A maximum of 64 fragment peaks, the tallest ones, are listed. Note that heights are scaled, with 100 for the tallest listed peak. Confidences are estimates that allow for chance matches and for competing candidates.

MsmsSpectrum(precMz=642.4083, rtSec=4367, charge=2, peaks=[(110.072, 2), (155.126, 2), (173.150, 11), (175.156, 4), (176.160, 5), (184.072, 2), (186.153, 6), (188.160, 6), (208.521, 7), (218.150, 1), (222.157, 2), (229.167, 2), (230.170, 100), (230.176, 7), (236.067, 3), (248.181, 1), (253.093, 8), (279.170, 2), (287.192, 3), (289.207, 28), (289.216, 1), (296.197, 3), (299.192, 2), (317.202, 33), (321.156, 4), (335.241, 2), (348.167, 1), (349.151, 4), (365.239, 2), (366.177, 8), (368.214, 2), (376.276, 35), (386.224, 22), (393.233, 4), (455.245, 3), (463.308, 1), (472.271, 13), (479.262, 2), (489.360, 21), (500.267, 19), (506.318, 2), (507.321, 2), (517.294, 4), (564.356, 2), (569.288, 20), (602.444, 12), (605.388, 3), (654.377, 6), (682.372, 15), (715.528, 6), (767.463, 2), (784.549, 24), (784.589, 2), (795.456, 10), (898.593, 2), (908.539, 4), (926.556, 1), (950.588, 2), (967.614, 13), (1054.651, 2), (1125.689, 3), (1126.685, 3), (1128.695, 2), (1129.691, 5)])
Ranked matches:
* [TMT6plex]-SHDLLLK[TMT6plex] 0.45
* [TMT6plex]-SHLDLLK[TMT6plex] 0.25
* [TMT6plex]-SHLDLIK[TMT6plex] 0.05
Precursor neutral mass: 1282.802 Da
Marked peaks (top candidate):
tag ion	230.170
y1	376.276
b1	317.202
a1	289.207
y2	489.360
b3	569.288
b4	682.372
y6	967.614
y3	602.444
b5	795.456
internal HDL	366.177
a4	654.377
y4	715.528
b6	908.539
a5	767.463
Imm-H	110.072
y6-NH3	950.588
internal HDLL	479.262

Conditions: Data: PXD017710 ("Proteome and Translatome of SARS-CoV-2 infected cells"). Sample origin: Homo sapiens. Recorded for this sample: run type: fraction series; material: cells; fraction: 7. The protease here was trypsin. Run on Q Exactive HF, fragmented with HCD.